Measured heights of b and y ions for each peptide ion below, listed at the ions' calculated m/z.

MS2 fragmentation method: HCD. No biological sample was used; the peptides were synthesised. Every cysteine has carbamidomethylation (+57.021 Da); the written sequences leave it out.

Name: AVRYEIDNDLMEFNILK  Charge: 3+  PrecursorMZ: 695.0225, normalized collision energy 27
147.113 14 y1
171.113 6 b2
260.197 10 y2
327.214 6 b3
424.219 8 b7²⁺
447.741 8 y7²⁺
481.241 5 b8²⁺
487.324 9 y4
538.754 41 b9²⁺
595.296 6 b10²⁺
618.818 4 y10²⁺
619.320 19 b5
634.392 32 y5
732.404 16 b6
763.435 69 y6
847.431 24 b7
894.475 100 y7
912.435 9 b15²⁺
1007.559 14 y8
1076.501 75 b9
1122.586 6 y9
1189.585 24 b10

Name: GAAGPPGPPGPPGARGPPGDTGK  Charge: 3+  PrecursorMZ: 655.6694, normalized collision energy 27
129.066 6 b2
147.113 6 y1
200.103 4 b3
204.134 5 y2
257.124 12 b4
305.182 11 y3
336.172 2 y7²⁺
354.177 12 b5
451.230 3 b6
508.251 9 b7
555.289 2 y12²⁺
574.283 2 y6
603.815 3 y13²⁺
605.304 4 b8
619.325 2 b15²⁺
632.326 4 y14²⁺
680.852 11 y15²⁺
729.378 57 y16²⁺
757.889 23 y17²⁺
806.416 100 y18²⁺
830.913 3 b20²⁺
854.942 48 y19²⁺
883.453 16 y20²⁺
884.458 5 y9

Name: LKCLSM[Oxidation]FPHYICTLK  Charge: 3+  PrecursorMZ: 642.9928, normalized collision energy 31
147.113 40 y1
242.186 48 b2
260.197 18 y2
361.245 13 y3
402.217 33 b3
467.744 13 y7²⁺
516.271 20 y8²⁺
521.275 25 y4
565.778 4 b9²⁺
589.805 4 y9²⁺
634.359 36 y5
647.310 11 b10²⁺
663.323 7 y10²⁺
706.839 47 y11²⁺
763.381 41 y12²⁺
797.423 35 y6
834.391 16 b13²⁺
843.396 82 y13²⁺
907.444 12 y14²⁺
934.482 24 y7
1031.534 100 y8
1178.603 16 y9
1325.638 6 y10
1412.670 7 y11